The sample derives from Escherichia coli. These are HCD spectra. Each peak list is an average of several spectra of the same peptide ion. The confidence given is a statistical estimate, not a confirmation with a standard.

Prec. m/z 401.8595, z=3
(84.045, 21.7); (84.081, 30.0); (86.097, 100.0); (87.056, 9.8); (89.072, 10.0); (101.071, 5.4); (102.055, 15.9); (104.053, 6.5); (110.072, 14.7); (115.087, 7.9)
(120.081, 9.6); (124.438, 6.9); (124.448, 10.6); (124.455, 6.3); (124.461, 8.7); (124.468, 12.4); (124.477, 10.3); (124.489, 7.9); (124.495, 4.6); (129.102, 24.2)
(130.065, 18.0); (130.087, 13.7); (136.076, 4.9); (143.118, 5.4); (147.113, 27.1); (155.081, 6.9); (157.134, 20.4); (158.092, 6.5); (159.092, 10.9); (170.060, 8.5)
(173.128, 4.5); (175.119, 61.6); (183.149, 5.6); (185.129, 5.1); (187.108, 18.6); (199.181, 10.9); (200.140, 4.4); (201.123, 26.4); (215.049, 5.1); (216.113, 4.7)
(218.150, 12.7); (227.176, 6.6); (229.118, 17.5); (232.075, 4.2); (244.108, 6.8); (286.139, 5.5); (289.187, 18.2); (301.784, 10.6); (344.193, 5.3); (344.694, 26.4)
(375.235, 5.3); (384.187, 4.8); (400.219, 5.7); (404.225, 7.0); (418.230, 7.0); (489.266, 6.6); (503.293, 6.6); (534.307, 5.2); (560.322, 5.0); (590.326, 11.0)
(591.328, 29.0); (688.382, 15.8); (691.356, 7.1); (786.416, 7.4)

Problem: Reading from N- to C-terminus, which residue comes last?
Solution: Lysine [K].

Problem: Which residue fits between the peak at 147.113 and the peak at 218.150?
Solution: Observed difference: 71.037. Matching residue: alanine (A). Residue mass: 71.037.

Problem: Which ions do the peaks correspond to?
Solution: E-H2O immonium = 84.045, K-NH3 immonium = 84.081, N immonium = 87.056, E immonium = 102.055, y1-H2O = 129.102, y1-NH3 = 130.087, y1 = 147.113, W immonium = 159.092, y2-H2O = 200.140, a2 = 201.123, y2 = 218.150, b2 = 229.118, b3 = 286.139, y3 = 289.187, y4-H2O = 400.219, y4 = 418.230, y5 = 489.266

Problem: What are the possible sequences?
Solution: VEGWENAEAAK
Chance of being right: 99%
Not ruled out: none found